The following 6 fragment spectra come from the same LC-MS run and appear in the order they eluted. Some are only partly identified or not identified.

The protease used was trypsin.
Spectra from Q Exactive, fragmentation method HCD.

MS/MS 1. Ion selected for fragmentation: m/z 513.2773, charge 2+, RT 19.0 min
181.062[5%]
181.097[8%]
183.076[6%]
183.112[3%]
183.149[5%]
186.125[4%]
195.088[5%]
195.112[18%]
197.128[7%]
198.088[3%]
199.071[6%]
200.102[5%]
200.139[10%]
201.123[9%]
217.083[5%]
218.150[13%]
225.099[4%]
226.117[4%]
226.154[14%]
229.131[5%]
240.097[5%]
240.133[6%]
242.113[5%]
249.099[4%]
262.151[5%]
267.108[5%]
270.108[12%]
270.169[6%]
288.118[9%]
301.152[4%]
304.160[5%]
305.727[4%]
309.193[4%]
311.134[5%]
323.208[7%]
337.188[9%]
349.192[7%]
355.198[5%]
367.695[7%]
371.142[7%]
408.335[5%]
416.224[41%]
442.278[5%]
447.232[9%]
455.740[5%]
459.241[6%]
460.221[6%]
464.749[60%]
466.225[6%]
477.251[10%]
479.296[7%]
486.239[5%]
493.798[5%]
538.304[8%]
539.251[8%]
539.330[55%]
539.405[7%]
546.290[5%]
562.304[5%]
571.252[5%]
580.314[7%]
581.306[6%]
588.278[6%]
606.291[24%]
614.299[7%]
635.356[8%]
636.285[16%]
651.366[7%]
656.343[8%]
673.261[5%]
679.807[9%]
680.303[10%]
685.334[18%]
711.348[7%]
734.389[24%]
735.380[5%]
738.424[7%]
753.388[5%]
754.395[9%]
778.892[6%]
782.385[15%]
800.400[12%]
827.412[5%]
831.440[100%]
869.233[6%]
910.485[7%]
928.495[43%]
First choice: PPPKEQMAK - 99%
Formula: C45H76N12O13S
Precursor mass error: +2.4 ppm
Bond coverage: 7 of 8
Matched peaks:
| m/z | ion |
|---|---|
| 195.112 | b2 |
| 200.139 | y2-H2O |
| 201.123 | y2-NH3 |
| 218.150 | y2 |
| 226.154 | internal PK |
| 323.208 | internal PPK |
| 337.188 | internal PKE-H2O |
| 349.192 | y3 |
| 355.198 | internal PKE |
| 367.695 | y6(2+) |
| 416.224 | y7(2+) |
| 455.740 | y8-H2O(2+) |
| 459.241 | y4-H2O |
| 460.221 | y4-NH3 |
| 464.749 | y8(2+) |
| 477.251 | y4 |
| 580.314 | internal PPKEQ |
| 588.278 | y5-H2O |
| 606.291 | y5 |
| 614.299 | internal PKEQM |
| 685.334 | internal PKEQMA |
| 711.348 | internal PPKEQM |
| 734.389 | y6 |
| 831.440 | y7 |
| 910.485 | y8-H2O |
| 928.495 | y8 |

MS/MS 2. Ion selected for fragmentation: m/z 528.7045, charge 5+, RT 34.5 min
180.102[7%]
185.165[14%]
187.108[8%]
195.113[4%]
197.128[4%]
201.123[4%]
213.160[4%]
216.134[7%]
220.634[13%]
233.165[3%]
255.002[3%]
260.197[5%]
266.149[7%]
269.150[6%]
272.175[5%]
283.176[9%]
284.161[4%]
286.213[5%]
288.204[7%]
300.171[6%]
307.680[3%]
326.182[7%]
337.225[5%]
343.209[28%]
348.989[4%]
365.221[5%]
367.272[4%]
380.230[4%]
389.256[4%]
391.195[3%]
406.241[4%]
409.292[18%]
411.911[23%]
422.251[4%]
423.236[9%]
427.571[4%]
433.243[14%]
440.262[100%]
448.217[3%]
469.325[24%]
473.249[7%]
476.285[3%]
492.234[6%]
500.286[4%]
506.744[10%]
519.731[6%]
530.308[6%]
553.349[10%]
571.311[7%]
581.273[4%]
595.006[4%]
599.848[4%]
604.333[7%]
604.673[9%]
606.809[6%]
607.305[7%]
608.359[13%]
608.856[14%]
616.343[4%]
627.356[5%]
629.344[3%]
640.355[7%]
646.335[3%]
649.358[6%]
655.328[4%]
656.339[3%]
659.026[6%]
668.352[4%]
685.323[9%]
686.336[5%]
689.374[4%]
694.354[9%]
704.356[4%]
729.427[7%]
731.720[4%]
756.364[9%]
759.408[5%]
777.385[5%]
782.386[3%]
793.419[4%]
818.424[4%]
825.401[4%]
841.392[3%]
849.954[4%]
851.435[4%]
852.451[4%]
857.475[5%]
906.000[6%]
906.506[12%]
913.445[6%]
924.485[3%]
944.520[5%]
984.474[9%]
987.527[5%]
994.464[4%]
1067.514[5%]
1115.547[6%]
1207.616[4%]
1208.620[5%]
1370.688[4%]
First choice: KFISKPN[Deamidated]EVHKHPPAVYLLPPAR - 50%; alternatively something unlisted - 50%
Matched peaks:
| m/z | ion |
|---|---|
| 220.634 | y4(2+) |
| 266.149 | internal PPA |
| 326.182 | y3-NH3 |
| 343.209 | y3 |
| 389.256 | b3 |
| 422.251 | y4-H2O |
| 423.236 | y4-NH3 |
| 440.262 | y4 |
| 473.249 | b8(2+) |
| 476.285 | b4 |
| 553.349 | y5 |
| 571.311 | b15(3+) |
| 604.333 | b16(3+) |
| 604.673 | b16(3+)+i |
| 906.000 | b16(2+) |
| 906.506 | b16(2+)+i |
| 987.527 | b17(2+) |

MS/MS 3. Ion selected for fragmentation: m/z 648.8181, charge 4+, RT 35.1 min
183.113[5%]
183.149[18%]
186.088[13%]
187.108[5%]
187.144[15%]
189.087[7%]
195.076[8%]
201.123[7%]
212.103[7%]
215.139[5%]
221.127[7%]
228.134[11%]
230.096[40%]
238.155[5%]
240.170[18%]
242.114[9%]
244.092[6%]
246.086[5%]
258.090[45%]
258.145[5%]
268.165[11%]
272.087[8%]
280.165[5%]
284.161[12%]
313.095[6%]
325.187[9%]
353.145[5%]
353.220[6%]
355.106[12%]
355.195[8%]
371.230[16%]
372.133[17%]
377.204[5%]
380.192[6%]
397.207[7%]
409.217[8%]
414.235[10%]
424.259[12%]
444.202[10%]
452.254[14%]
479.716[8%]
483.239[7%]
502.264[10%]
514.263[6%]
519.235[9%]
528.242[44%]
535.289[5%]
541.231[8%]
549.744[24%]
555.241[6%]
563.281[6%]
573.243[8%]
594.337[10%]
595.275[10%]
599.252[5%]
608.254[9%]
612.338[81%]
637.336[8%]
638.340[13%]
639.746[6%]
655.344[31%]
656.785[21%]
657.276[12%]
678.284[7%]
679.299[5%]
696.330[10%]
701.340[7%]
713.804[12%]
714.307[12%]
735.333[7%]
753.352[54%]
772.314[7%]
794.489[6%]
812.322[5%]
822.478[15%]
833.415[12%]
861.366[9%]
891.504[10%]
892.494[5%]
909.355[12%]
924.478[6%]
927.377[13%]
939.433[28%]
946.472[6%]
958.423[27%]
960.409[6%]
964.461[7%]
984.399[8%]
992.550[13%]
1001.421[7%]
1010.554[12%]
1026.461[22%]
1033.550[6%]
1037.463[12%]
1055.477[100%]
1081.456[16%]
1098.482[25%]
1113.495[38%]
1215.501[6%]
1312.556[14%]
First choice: unidentified

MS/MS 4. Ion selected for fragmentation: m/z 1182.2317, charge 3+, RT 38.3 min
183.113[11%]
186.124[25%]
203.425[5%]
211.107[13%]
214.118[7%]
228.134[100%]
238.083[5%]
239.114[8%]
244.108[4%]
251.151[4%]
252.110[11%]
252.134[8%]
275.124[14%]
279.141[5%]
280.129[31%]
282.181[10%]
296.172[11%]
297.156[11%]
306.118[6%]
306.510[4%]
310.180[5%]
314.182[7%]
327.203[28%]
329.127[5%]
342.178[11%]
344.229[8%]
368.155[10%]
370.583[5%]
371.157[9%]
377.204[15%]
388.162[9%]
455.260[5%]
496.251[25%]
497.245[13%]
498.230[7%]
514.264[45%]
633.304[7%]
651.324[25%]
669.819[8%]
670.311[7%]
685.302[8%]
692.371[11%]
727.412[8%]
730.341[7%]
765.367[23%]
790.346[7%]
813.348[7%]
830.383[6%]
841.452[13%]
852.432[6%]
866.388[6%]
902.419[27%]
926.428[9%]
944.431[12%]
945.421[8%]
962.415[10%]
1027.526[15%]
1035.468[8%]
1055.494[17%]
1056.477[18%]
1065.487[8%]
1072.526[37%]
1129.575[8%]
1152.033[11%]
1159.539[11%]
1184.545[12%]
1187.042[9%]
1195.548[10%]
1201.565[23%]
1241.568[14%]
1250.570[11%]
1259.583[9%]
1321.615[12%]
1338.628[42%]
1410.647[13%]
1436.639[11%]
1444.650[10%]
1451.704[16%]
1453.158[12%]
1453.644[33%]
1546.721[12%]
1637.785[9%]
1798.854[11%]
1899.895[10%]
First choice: LNVQK[Carbamidomethyl]SNWEAGNTFTC[Carbamidomethyl]SVLHEGLHNHHTEK - 90%
Formula: C152H230N48O49S
Precursor mass error: +0.9 ppm
Bond coverage: 18 of 29
Matched peaks:
| m/z | ion |
|---|---|
| 186.124 | internal NV-CO |
| 211.107 | b2-NH3 |
| 214.118 | internal NV |
| 228.134 | b2 |
| 239.114 | internal HT |
| 251.151 | internal LH |
| 252.110 | internal HN |
| 275.124 | internal HH |
| 310.180 | b3-NH3 |
| 314.182 | internal QK[Carbamidomethyl] |
| 327.203 | b3 |
| 342.178 | internal NVQ |
| 368.155 | internal HTE |
| 377.204 | y3 |
| 388.162 | internal SNW |
| 455.260 | b4 |
| 496.251 | y4-H2O |
| 497.245 | y4-NH3 |
| 514.264 | y4 |
| 633.304 | y5-H2O |
| 651.324 | y5 |
| 669.819 | y11(2+) |
| 727.412 | b6 |
| 765.367 | y6 |
| 841.452 | b7 |
| 902.419 | y7 |
| 945.421 | b16-H2O(2+) |
| 1027.526 | b8 |
| 1055.494 | y9-NH3 |
| 1065.487 | y18-NH3(2+) |
| 1072.526 | y9 |
| 1159.539 | y20(2+) |
| 1184.545 | y10-NH3 |
| 1201.565 | y10 |
| 1250.570 | y22-H2O(2+) |
| 1259.583 | y22(2+) |
| 1321.615 | y11-NH3 |
| 1338.628 | y11 |
| 1444.650 | y25-NH3(2+) |
| 1451.704 | y12 |
| 1453.158 | y25(2+) |
| 1637.785 | y14 |

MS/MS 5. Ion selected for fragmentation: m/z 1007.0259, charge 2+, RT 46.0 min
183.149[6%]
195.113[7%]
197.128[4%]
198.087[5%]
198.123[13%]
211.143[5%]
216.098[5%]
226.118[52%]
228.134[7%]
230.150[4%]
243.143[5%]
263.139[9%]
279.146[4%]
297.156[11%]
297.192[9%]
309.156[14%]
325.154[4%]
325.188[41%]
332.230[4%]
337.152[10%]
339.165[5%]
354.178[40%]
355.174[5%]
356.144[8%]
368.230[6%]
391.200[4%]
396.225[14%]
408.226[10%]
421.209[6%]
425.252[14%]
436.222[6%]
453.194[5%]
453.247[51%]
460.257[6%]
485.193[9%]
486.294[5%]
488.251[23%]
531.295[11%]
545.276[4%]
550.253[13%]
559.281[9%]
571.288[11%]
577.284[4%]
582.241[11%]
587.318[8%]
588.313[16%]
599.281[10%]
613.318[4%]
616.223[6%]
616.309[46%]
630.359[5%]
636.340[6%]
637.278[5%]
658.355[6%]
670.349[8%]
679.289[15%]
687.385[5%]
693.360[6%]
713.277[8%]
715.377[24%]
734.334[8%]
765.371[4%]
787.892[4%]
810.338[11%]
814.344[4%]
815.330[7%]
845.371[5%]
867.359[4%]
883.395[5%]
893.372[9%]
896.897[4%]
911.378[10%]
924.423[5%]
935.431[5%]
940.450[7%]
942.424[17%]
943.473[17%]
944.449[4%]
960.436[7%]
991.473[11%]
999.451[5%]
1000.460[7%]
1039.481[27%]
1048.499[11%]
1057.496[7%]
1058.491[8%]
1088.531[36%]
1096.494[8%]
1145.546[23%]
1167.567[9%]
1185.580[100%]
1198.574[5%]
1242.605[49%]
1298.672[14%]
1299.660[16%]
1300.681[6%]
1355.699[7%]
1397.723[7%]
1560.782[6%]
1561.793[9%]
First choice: [Carbamidomethyl]-APQVYVLPPPEEEMTKK - 70%; alternatively something unlisted - 30%
Matched peaks:
| m/z | ion |
|---|---|
| 198.123 | a2 |
| 226.118 | b2 |
| 325.188 | internal PQV |
| 337.152 | b3-NH3 |
| 354.178 | b3 |
| 356.144 | internal PEE |
| 391.200 | internal QVY |
| 421.209 | internal PPPE |
| 425.252 | a4 |
| 436.222 | b4-NH3 |
| 453.194 | internal PPEE |
| 453.247 | b4 |
| 488.251 | internal PQVY |
| 550.253 | internal PPPEE |
| 582.241 | internal PPEEE |
| 587.318 | internal PQVYV |
| 588.313 | a5 |
| 599.281 | b5-NH3 |
| 616.309 | b5 |
| 636.340 | y5 |
| 679.289 | internal PPPEEE |
| 687.385 | a6 |
| 713.277 | internal PPEEEM |
| 715.377 | b6 |
| 765.371 | y6 |
| 991.473 | y8 |
| 1088.531 | y9 |
| 1167.567 | y10-H2O |
| 1185.580 | y10 |
| 1298.672 | y11 |
| 1397.723 | y12 |
| 1560.782 | y13 |
| 1561.793 | y13+i |

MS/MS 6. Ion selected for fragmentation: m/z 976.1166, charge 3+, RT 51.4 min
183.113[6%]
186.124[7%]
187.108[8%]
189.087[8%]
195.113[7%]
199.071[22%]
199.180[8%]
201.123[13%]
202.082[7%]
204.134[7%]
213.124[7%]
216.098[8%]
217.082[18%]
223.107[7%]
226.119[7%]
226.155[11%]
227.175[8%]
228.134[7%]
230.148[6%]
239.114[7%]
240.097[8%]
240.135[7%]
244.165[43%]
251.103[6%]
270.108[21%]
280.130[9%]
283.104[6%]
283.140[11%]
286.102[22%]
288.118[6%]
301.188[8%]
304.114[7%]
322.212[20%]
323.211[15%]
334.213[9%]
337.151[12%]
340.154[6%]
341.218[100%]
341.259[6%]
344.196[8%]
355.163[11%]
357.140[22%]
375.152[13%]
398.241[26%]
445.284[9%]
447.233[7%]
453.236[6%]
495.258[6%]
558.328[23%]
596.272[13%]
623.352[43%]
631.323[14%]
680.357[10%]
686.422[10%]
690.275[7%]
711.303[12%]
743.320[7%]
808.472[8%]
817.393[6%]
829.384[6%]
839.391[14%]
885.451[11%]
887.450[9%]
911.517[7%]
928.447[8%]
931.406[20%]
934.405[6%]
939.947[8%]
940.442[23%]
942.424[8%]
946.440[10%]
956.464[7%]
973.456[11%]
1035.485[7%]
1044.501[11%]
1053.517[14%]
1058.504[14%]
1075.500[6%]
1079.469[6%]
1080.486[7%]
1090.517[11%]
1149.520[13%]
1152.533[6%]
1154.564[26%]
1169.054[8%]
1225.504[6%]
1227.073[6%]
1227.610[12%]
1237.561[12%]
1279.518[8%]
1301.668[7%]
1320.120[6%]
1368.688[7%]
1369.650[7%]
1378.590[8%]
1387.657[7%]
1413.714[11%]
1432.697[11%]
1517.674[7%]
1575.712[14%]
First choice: ASESVDSYGNSFMHWYQQK[Carboxymethyl]PGQPPK - 35%; alternatively something unlisted - 65%
Matched peaks:
| m/z | ion |
|---|---|
| 226.155 | y2-H2O |
| 244.165 | y2 |
| 270.108 | b3-H2O |
| 283.140 | internal PGQ |
| 286.102 | internal SES-H2O |
| 288.118 | b3 |
| 304.114 | internal SES |
| 323.211 | y3-H2O |
| 341.218 | y3 |
| 357.140 | b4-H2O |
| 375.152 | b4 |
| 623.352 | y6 |
| 1035.485 | y17-H2O(2+) |
| 1044.501 | y17(2+) |
| 1227.073 | y20(2+) |
| 1320.120 | y22(2+) |